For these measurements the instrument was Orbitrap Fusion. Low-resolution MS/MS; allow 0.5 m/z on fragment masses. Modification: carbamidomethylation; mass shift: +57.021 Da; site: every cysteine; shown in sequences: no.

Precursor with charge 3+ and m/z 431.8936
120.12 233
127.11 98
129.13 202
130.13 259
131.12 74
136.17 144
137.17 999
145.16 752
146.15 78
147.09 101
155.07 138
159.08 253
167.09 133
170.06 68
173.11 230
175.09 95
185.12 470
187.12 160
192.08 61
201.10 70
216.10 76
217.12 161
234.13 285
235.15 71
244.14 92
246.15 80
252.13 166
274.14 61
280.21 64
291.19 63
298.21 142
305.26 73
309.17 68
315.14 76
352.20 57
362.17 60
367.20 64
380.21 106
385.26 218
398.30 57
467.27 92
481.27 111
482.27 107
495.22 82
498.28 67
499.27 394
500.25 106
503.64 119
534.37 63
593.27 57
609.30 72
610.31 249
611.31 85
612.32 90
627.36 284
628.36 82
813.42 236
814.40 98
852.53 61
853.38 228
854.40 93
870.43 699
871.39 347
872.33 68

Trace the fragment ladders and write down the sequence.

Precursor m/z 431.8936 at 3+ works out to 1292.659 Da neutral mass.

y ions, from the C-terminus, starting at water plus a proton (19.018):
y(n) 185.12: +166.10 = an unassigned stretch
y(n) 298.21: +113.09 = L/I
y(n) 385.26: +87.05 = S
y(n) 499.27: +114.01 = N
y(n) 627.36: +128.09 = K/Q
y(n) 813.42: +186.06 = W
y(n) 870.43: +57.01 = G
From: last y ion; to: whole peptide (MH+); difference: 423.24 = an unassigned stretch

b ions read from the N-terminal end; the starting point is a proton (1.007):
b2 173.11: +172.10 = maybe A + T, or D + G; order not shown
b(n) 481.27: +308.16 = an unassigned stretch

Between the cleavages of b 173.11 and y 870.43, by the precursor mass: 251.13 = maybe H + N; order not shown

Putting the steps together: [gap 172.10][gap 251.13]GW(K/Q)NSL[gap 166.10]. This is not a full sequence. L is written for L/I.

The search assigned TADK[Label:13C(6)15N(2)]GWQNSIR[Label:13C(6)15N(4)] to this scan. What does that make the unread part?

172.10 = TA (calculated 172.085)
251.13 = DK[Label:13C(6)15N(2)] (calculated 251.136)
166.10 = R[Label:13C(6)15N(4)] (calculated 166.109)
Peptide mass: 1292.659 Da (calculated).

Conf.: confident, 99%
Peak identities: 145.16 -> a2, 155.07 -> b2-H2O, 159.08 -> imm(W), 167.09 -> y1-H2O, 173.11 -> b2, 185.12 -> y1, 280.21 -> y2-H2O, 298.21 -> y2, 305.26 -> y5-H2O^2, 367.20 -> y3-H2O, 385.26 -> y3, 481.27 -> b5, 499.27 -> y4, 500.25 -> y4 isotope, 503.64 -> y8^2, 609.30 -> y5-H2O, 610.31 -> y5-NH3, 611.31 -> y5-NH3 isotope, 627.36 -> y5, 628.36 -> y5 isotope, 813.42 -> y6, 814.40 -> y6 isotope, 853.38 -> y7-NH3, 854.40 -> y7-NH3 isotope, 870.43 -> y7, 871.39 -> y7 isotope